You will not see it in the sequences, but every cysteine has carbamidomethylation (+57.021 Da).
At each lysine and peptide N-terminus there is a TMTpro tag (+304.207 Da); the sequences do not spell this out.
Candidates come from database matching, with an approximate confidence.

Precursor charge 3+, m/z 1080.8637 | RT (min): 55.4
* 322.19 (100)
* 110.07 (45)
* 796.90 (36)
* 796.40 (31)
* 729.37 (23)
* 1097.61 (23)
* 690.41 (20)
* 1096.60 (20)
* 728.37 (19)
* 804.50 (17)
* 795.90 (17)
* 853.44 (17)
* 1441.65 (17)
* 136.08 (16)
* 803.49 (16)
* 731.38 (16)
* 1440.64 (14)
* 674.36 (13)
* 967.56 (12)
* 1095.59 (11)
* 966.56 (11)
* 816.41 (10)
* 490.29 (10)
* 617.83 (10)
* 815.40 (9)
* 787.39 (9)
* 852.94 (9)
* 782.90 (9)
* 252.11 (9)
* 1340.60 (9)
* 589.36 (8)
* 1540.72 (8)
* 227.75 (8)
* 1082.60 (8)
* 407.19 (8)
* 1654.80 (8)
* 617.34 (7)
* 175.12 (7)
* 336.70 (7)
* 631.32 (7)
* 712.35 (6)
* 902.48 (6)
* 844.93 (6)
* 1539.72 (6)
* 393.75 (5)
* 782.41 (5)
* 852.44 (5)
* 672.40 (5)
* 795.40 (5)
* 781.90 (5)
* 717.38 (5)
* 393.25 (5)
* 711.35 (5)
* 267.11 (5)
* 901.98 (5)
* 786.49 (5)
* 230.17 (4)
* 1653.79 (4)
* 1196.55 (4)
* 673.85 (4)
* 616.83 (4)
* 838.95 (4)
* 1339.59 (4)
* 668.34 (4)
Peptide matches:
1) GQVTLYEHNNELVTGSSYESPPPDFR (confidence 99%)
Modified residues: only the fixed ones | Error: -0.1 ppm | Residues whose order the peaks leave open: G1-Q2, N10-E11, L12-E19, P22-D24
Fragment annotation:
* 322.19 (100) (y2)
* 110.07 (45) (imm H)
* 796.90 (36) (?)
* 796.40 (31) (?)
* 729.37 (23) (?)
* 1097.61 (23) (?)
* 690.41 (20) (b4)
* 1096.60 (20) (?)
* 728.37 (19) (y6)
* 804.50 (17) (?)
* 795.90 (17) (?)
* 853.44 (17) (?)
* 1441.65 (17) (?)
* 136.08 (16) (imm Y)
* 803.49 (16) (b5)
* 731.38 (16) (?)
* 1440.64 (14) (?)
* 674.36 (13) (?)
* 967.56 (12) (b6 isotope)
* 1095.59 (11) (b7)
* 966.56 (11) (b6)
* 816.41 (10) (?)
* 490.29 (10) (b2)
* 617.83 (10) (?)
* 815.40 (9) (y7)
* 787.39 (9) (?)
* 852.94 (9) (?)
* 782.90 (9) (?)
* 252.11 (9) (?)
* 1340.60 (9) (?)
* 589.36 (8) (b3)
* 1540.72 (8) (?)
* 227.75 (8) (?)
* 1082.60 (8) (?)
* 407.19 (8) (PPPD internal)
* 1654.80 (8) (?)
* 617.34 (7) (?)
* 175.12 (7) (y1)
* 336.70 (7) (?)
* 631.32 (7) (y5)
* 712.35 (6) (?)
* 902.48 (6) (?)
* 844.93 (6) (?)
* 1539.72 (6) (?)
* 393.75 (5) (?)
* 782.41 (5) (?)
* 852.44 (5) (?)
* 672.40 (5) (b4-18)
* 795.40 (5) (b11(2+))
* 781.90 (5) (?)
* 717.38 (5) (?)
* 393.25 (5) (?)
* 711.35 (5) (y6-17)
* 267.11 (5) (?)
* 901.98 (5) (?)
* 786.49 (5) (?)
* 230.17 (4) (?)
* 1653.79 (4) (?)
* 1196.55 (4) (?)
* 673.85 (4) (b9(2+))
* 616.83 (4) (b8(2+))
* 838.95 (4) (?)
* 1339.59 (4) (?)
* 668.34 (4) (?)

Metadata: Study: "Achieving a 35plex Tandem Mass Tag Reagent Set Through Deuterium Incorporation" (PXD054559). Derived from Homo sapiens. Sample conditions: material: cells. Digested with trypsin. Fragmentation mode: HCD.